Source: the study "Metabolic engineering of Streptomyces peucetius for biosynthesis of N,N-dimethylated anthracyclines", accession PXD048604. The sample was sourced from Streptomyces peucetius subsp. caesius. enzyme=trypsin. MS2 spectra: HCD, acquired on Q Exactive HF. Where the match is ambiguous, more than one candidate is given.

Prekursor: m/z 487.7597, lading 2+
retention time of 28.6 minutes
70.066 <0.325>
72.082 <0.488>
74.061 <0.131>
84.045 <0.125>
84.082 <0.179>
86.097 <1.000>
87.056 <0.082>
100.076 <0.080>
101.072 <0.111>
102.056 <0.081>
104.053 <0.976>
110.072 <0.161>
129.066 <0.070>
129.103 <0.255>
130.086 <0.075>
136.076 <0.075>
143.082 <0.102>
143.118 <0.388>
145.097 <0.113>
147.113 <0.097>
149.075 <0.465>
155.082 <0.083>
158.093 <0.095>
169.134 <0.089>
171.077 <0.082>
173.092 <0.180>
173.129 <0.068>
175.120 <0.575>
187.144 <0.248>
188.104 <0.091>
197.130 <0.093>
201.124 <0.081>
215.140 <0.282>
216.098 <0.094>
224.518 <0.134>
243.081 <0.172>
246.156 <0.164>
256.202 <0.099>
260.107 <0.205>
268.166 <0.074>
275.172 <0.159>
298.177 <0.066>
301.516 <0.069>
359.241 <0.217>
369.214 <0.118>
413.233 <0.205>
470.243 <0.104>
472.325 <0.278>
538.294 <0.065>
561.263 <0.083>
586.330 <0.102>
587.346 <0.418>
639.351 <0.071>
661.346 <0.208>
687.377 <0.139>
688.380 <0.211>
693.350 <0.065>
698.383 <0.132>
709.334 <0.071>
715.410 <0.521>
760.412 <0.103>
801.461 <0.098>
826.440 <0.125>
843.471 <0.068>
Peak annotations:
immonium Q-NH3: 84.05
immonium L/I: 86.10
immonium Q: 101.07
immonium M: 104.05
y1-NH3: 158.09
y1: 175.12
b2-NH3: 243.08
y2: 246.16
b2: 260.11
y3: 359.24
y7-H2O 2+: 413.23
y4: 472.33
y5: 587.35
y6-NH3: 698.38
y6: 715.41
y7-NH3: 826.44
y7: 843.47
Assignment: MQQDLIAR
Confidence in the match: 99%
Lower-ranked matches: n/a
Molecular formula: C40H71N13O13S
Intensity explained: 45%
Bonds covered: 7 of 7
Order taken from the database: none